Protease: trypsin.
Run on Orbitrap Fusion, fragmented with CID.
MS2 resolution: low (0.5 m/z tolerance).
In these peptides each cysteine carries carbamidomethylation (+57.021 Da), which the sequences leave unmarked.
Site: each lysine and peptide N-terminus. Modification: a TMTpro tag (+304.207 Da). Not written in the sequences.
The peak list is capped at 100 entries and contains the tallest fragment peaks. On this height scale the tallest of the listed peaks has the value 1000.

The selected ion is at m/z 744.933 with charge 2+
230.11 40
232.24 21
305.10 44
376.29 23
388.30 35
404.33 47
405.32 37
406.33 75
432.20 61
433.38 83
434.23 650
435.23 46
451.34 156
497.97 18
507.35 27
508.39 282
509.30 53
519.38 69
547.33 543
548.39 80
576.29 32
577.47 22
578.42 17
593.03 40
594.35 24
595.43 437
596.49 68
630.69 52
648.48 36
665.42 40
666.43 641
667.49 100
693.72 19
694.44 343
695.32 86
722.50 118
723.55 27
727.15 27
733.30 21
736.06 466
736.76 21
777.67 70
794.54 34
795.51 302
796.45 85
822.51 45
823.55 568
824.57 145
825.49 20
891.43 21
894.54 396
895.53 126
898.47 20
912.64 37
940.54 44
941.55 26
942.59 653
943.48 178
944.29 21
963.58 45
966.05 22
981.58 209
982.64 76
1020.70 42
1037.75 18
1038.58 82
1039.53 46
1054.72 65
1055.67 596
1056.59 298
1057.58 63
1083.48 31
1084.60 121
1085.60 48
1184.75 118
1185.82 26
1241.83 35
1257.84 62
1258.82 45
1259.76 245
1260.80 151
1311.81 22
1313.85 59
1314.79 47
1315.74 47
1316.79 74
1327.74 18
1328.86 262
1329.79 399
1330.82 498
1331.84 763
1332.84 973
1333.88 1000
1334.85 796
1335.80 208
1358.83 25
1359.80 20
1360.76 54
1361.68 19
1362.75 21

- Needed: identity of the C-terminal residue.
  K (lysine).

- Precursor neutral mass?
  Mass (neutral) 1487.851 Da, computed as (m/z − 1.00728) × 2.

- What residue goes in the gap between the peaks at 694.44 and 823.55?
  The separation is 129.11, consistent with glutamate (E) at residue mass 129.04.

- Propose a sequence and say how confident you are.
  ELFEQSK
Match probability: 0.90
Not ruled out: none

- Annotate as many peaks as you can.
  a1+ at 406.33; y1-H2O+ at 433.38; b1+ at 434.23; b1+ M+1 at 435.23; y1+ at 451.34; a2+ at 519.38; b2+ at 547.33; b2+ M+1 at 548.39; y3-H2O+ at 648.48; y3+ or a3+ at 666.43; b3+ at 694.44; b3+ M+1 at 695.32; parent-H2O++ at 736.06; y4+ at 795.51; y4+ M+1 at 796.45; b4+ at 823.55; b4+ M+1 at 824.57; y5+ at 942.59; y5+ M+1 at 943.48; b6+ at 1038.58; b6+ M+1 at 1039.53; y6+ at 1055.67; y6+ M+1 at 1056.59

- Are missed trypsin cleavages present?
  Zero missed sites.

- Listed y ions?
  y1, y4, y5 and y6.

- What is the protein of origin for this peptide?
  Centrosome-associated protein ALMS1 (ALMS1, Q8TCU4), residues 2886 to 2892.

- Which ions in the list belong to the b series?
  b1, b2, b3, b4 and b6.